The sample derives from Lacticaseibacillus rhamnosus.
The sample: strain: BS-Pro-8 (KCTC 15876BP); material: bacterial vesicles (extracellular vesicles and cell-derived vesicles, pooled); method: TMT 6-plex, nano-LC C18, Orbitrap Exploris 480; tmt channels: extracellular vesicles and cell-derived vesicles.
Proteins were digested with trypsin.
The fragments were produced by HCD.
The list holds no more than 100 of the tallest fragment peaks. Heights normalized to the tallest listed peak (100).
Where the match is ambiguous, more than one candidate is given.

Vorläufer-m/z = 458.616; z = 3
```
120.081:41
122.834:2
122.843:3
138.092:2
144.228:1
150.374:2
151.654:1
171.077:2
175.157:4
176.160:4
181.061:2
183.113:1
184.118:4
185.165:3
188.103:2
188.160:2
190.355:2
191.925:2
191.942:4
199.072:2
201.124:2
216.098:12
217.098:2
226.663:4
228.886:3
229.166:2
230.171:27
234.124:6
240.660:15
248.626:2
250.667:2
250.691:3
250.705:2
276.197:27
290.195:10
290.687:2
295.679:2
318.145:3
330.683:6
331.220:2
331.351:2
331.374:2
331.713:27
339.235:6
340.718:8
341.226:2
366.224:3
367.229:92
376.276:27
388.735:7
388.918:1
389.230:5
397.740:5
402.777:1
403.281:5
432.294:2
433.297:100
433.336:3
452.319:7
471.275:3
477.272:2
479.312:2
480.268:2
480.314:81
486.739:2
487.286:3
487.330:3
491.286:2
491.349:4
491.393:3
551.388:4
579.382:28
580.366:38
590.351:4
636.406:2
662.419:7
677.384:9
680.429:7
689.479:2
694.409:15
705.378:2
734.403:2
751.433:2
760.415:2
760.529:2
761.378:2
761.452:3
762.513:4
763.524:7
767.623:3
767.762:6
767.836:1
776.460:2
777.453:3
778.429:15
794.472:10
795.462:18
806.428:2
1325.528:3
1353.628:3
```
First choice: (+229.16)-HLVTNFGK(+229.16) (confident, 99%)
PTMs: a TMT 6/10/11-plex tag on the N-terminus and a TMT 6/10/11-plex tag on K8; Formula: C58[13C]8H106N14[15N]2O15; Calculated mass: 1372.8233 Da; Explained intensity: 77%; Backbone bonds with an ion: 7 of 7; Species: Lacticaseibacillus rhamnosus; Precursor neutral mass: 1372.826 Da; Order not shown by the fragments: none
Peak identities:
* 120.081 = immonium F
* 183.113 = int. VT-H2O
* 184.118 = b1++
* 188.103 = int. TN-CO
* 201.124 = int. VT
* 216.098 = int. TN
* 230.171 = intact tag
* 240.660 = b2++
* 290.195 = b3++
* 290.687 = y3++
* 331.713 = b4-H2O++
* 339.235 = a1+
* 340.718 = b4++
* 367.229 = b1+
* 376.276 = y1+
* 388.735 = b5-H2O++
* 389.230 = b5-NH3++
* 397.740 = b5++
* 433.297 = y2+
* 452.319 = a2+
* 471.275 = b6++
* 480.314 = b2+
* 551.388 = a3+
* 579.382 = b3+
* 580.366 = y3+
* 662.419 = b4-H2O+
* 677.384 = y4-NH3+
* 680.429 = b4+
* 694.409 = y4+
* 776.460 = b5-H2O+
* 777.453 = b5-NH3+
* 778.429 = y5-NH3+
* 794.472 = b5+
* 795.462 = y5+